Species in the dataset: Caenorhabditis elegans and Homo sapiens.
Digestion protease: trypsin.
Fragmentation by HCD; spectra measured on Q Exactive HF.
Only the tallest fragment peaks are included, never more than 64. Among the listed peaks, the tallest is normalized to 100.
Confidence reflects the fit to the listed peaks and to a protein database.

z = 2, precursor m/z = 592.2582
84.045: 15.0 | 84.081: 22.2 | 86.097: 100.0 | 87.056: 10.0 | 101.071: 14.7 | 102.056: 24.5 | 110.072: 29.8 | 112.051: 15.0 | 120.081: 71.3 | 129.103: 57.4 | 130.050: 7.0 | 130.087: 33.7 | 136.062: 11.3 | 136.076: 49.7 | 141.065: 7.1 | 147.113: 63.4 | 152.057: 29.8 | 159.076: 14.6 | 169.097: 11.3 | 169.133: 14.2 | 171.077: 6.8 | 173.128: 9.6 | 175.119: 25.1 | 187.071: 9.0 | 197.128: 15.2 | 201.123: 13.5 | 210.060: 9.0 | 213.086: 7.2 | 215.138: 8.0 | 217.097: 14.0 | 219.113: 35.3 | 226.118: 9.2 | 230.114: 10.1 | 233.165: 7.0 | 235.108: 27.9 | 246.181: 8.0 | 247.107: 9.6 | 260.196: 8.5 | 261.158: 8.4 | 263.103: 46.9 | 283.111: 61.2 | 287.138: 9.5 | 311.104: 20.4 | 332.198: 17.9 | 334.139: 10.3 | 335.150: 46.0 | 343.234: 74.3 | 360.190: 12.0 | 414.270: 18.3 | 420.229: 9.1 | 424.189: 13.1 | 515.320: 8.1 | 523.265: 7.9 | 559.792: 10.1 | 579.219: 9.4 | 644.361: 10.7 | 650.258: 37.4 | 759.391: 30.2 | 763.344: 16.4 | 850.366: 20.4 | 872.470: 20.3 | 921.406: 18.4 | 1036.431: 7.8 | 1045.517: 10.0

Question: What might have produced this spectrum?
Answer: FDASLAEDC(+57.02)R - 99%

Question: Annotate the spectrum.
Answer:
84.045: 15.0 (imm E-H2O) | 84.081: 22.2 (?) | 86.097: 100.0 (imm L/I) | 87.056: 10.0 (?) | 101.071: 14.7 (?) | 102.056: 24.5 (imm E) | 110.072: 29.8 (?) | 112.051: 15.0 (?) | 120.081: 71.3 (imm F) | 129.103: 57.4 (?) | 130.050: 7.0 (?) | 130.087: 33.7 (?) | 136.062: 11.3 (?) | 136.076: 49.7 (?) | 141.065: 7.1 (?) | 147.113: 63.4 (?) | 152.057: 29.8 (?) | 159.076: 14.6 (?) | 169.097: 11.3 (?) | 169.133: 14.2 (?) | 171.077: 6.8 (?) | 173.128: 9.6 (?) | 175.119: 25.1 (y(1)) | 187.071: 9.0 (?) | 197.128: 15.2 (?) | 201.123: 13.5 (?) | 210.060: 9.0 (?) | 213.086: 7.2 (?) | 215.138: 8.0 (?) | 217.097: 14.0 (?) | 219.113: 35.3 (?) | 226.118: 9.2 (?) | 230.114: 10.1 (?) | 233.165: 7.0 (?) | 235.108: 27.9 (a(2)) | 246.181: 8.0 (?) | 247.107: 9.6 (?) | 260.196: 8.5 (?) | 261.158: 8.4 (?) | 263.103: 46.9 (b(2)) | 283.111: 61.2 (?) | 287.138: 9.5 (?) | 311.104: 20.4 (?) | 332.198: 17.9 (?) | 334.139: 10.3 (b(3)) | 335.150: 46.0 (y(2)) | 343.234: 74.3 (?) | 360.190: 12.0 (?) | 414.270: 18.3 (?) | 420.229: 9.1 (?) | 424.189: 13.1 (?) | 515.320: 8.1 (?) | 523.265: 7.9 (?) | 559.792: 10.1 (?) | 579.219: 9.4 (y(4)) | 644.361: 10.7 (?) | 650.258: 37.4 (y(5)) | 759.391: 30.2 (?) | 763.344: 16.4 (y(6)) | 850.366: 20.4 (y(7)) | 872.470: 20.3 (?) | 921.406: 18.4 (y(8)) | 1036.431: 7.8 (y(9)) | 1045.517: 10.0 (?)
Probably mixed in: M(+15.99)YLDETAPVK/2 at m/z 591.79, with y(1) 147.113, y(2) 246.181, b(2) 311.104, y(3) 343.234, y(4) 414.270, b(3) 424.189, y(5) 515.320, y(6) 644.361, y(7) 759.391, y(8) 872.470